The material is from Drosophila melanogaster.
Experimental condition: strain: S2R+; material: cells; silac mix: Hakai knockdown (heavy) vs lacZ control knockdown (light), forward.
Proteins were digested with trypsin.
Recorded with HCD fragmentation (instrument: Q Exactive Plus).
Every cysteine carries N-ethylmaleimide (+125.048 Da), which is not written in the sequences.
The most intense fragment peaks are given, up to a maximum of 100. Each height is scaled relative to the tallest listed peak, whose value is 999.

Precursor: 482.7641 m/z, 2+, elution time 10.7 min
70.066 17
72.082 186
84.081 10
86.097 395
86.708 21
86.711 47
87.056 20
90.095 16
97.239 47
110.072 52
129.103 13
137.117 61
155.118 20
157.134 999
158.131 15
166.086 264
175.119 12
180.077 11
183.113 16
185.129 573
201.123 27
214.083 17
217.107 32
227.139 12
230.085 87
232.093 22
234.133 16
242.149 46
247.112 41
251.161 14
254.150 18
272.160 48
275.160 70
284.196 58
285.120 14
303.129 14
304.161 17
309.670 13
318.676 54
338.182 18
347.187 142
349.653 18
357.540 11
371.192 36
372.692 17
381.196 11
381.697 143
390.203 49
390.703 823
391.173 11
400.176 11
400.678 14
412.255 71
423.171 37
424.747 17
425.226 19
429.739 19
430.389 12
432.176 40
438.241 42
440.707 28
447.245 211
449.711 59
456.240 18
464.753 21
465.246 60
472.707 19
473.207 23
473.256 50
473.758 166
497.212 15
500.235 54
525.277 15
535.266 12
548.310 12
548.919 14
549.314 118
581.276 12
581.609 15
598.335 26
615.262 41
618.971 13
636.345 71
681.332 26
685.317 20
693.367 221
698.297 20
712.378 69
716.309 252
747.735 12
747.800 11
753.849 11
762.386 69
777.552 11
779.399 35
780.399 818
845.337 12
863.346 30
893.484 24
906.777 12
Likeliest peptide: ALSGSHQVR(+10.01)
Chance of being right: 99%
Mods: a heavy SILAC label on R9
Elemental formula: C33[13C]6H67N11[15N]4O13
Share of listed intensity explained: 72%
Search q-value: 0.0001
Taxon: Drosophila melanogaster
Observed mass: 963.514 Da
Order not shown by the fragments: none
Peak labels:
y2 +VR(+10.01)	284.20
y3 +Q	412.26
y4 +H	549.31
y4^2+	275.16
y5 +S	636.35
y5^2+	318.68
y6 +G	693.37
y6^2+	347.19
y8 +LS	893.48
y8^2+	447.25
b2 +AL	185.13
b3 +S	272.16
b7	681.33
b8 +V	780.40
b8^2+	390.70
y5-H2O^2+	309.67
y6-H2O^2+	338.18
y8-H2O^2+	438.24
b3-H2O	254.15
b6-H2O	535.27
b8-H2O	762.39
b8-H2O^2+	381.70
a2	157.13
precursor-H2O^2+	473.76
int. LS-H2O	183.11
int. LS	201.12
int. SGS-H2O	214.08
int. SGS	232.09
imm V	72.08
imm L/I	86.10
imm H	110.07